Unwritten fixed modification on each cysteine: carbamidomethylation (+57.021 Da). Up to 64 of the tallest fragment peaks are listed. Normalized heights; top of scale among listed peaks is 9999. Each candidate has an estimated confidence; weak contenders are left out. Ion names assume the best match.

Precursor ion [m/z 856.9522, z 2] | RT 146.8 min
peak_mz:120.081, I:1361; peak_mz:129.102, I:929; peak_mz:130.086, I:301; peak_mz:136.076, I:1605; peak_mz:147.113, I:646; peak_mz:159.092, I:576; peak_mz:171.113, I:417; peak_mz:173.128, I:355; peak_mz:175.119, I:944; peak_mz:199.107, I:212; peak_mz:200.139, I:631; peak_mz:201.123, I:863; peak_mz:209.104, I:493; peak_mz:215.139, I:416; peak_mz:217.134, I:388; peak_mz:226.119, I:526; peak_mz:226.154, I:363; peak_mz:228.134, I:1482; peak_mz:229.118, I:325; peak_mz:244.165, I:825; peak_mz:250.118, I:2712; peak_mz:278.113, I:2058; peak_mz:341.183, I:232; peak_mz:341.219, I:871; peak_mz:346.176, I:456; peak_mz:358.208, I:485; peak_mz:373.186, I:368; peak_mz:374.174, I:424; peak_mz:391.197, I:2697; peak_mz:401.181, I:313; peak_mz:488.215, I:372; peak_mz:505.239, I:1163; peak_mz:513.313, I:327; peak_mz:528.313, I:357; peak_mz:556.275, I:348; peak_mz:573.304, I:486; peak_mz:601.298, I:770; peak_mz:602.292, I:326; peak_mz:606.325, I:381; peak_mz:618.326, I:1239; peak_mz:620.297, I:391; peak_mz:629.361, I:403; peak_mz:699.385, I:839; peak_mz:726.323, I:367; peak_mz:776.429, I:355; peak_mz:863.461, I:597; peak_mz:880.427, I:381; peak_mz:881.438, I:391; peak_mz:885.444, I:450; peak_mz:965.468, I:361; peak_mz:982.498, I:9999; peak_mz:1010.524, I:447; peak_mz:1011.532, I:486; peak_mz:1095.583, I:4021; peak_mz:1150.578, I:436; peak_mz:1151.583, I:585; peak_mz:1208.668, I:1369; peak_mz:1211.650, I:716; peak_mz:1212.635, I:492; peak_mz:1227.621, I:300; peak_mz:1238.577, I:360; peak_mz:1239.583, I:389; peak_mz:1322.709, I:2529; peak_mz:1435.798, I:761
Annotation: 175.119 [y1] | 699.385 [y5] | 885.444 [y7] | 982.498 [y8] | 1095.583 [y9] | 1208.668 [y10] | 1322.709 [y11] | 1435.798 [y12] | 278.113 [b2] | 391.197 [b3] | 505.239 [b4] | 618.326 [b5] | 965.468 [y8-NH3] | 373.186 [b3-H2O] | 374.174 [b3-NH3] | 488.215 [b4-NH3] | 601.298 [b5-NH3] | 250.118 [a2] | 200.139 [int LN-CO] | 215.139 [int IT] | 228.134 [int LN] | 341.219 [int LNI] | 120.081 [F immonium] | 136.076 [Y immonium]
Best candidate: NYLNILPGEFYITR [0.99]
Modified residues: none; Molecular formula: C81H121N19O22; Calculated monoisotopic mass: 1711.8934 Da; Matched intensity: 69%; Backbone bonds with an ion: 8 of 13; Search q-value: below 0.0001; Observed mass: 1711.890 Da; Order taken from the database: N1-Y2, G8-E9, F10-T13
Probably mixed in: TPGTWSHITEQIGM[+15.9949]FSFTGLNPK [z=3] - 147.113 [y1] | 199.107 [b2] | 244.165 [y2] | 358.208 [y3] | 528.313 [y5] | 629.361 [y6] | 776.429 [y7] | 863.461 [y8] | 880.427 [b8] | 1010.524 [y9] | 1238.577 [b11]

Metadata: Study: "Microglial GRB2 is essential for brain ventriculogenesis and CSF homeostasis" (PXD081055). Sample species: Mus musculus. Conditions of this sample: material: whole brain; genotype: wild type (Grb2 fl/fl control). Digestion enzyme: trypsin. Measured on Q Exactive Plus (HCD).